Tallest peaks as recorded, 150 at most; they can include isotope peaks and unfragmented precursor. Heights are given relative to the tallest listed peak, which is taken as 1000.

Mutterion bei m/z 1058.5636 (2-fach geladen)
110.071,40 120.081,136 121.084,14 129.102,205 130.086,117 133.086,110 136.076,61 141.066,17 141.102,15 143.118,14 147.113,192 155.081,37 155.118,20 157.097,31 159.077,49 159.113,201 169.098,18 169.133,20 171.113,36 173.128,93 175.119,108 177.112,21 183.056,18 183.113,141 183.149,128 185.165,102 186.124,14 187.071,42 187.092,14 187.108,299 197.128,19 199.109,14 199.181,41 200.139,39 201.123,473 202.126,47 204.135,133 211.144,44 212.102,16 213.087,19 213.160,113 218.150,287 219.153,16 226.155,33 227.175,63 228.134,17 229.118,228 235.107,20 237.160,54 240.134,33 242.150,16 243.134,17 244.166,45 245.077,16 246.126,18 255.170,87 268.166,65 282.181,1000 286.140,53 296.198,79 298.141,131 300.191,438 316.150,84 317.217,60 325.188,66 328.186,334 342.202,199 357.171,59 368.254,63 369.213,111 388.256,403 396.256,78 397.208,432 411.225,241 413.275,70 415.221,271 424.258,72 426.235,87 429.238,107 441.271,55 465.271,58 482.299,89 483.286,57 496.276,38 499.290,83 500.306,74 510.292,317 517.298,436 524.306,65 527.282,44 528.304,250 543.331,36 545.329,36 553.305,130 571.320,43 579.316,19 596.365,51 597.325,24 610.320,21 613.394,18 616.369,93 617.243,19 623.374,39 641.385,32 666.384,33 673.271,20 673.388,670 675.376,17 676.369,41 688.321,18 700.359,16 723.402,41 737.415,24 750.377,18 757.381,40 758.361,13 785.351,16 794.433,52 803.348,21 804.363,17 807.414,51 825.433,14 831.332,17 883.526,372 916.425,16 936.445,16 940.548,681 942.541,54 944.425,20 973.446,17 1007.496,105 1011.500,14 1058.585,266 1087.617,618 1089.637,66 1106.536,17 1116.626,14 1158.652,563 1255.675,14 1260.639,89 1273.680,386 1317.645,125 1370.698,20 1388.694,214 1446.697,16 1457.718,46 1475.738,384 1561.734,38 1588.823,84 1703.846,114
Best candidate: LSVLDLSDN(deam)AFGPIGVEGLAK 99%
Modifications: deamidation on N9 | Elemental formula: C95H154N22O32 | Calculated mass: 2115.1100 Da | Precursor error: +1.3 ppm | Bonds covered: 17 of 20 | Measured neutral mass: 2115.113 Da | Residues the ladder does not order: L1-S2, P13-I14, G18-L19
Peak annotations: 147.113 -> y1, 218.150 -> y2, 388.256 -> y4, 517.298 -> y5, 616.369 -> y6, 673.388 -> y7, 883.526 -> y9, 940.548 -> y10, 1087.617 -> y11, 1158.652 -> y12, 1273.680 -> y13, 1388.694 -> y14, 1475.738 -> y15, 1588.823 -> y16, 1703.846 -> y17, 201.123 -> b2, 300.191 -> b3, 413.275 -> b4, 528.304 -> b5, 641.385 -> b6, 129.102 -> y1-H2O, 130.086 -> y1-NH3, 200.139 -> y2-H2O, 499.290 -> y5-H2O, 571.320 -> y12-NH3^2, 1255.675 -> y13-H2O, 1370.698 -> y14-H2O, 1457.718 -> y15-H2O, 183.113 -> b2-H2O, 282.181 -> b3-H2O, 510.292 -> b5-H2O, 623.374 -> b6-H2O, 825.433 -> b8-H2O, 1011.500 -> b10-H2O, 173.128 -> a2, 500.306 -> a5, 613.394 -> a6, 143.118 -> IG-CO internal, 155.081 -> GP internal, 157.097 -> GV internal, 159.077 -> N(deam)A-CO internal, 159.113 -> SV-CO internal, 169.098 -> SV-H2O internal, 171.113 -> IG internal, 183.149 -> PI-CO internal, 185.165 -> VL-CO internal, 187.071 -> N(deam)A internal, 187.108 -> SV internal, 211.144 -> PI internal, 213.160 -> VL internal, 229.118 -> LD internal, 242.150 -> GLA internal, 268.166 -> GPI internal, 286.140 -> GVE internal, 298.141 -> DLS-H2O internal, 316.150 -> DLS internal, 325.188 -> GPIG internal, 328.186 -> VLD internal, 342.202 -> LDL internal, 415.221 -> SVLD internal, 429.238 -> LDLS internal, 441.271 -> VLDL internal, 496.276 -> PIGVE internal, 553.305 -> PIGVEG internal, 120.081 -> imm. F, 121.084 -> imm. F isotope, 202.126 -> b2 isotope, 219.153 -> y2 isotope

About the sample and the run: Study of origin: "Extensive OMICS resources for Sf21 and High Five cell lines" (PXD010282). The study covers Spodoptera frugiperda and Trichoplusia ni. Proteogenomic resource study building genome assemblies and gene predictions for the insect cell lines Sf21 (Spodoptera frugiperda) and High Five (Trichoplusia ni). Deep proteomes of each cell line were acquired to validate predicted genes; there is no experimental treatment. Conditions of this sample: strain: Sf21; material: cells; extract: tryptic peptides, high pH reversed-phase prefractionated; method: MaxQuant Andromeda peak list, HCD FTMS. Digestion protease: trypsin. Fragment peaks have been charge-reduced to 1+ wherever their charge could be determined.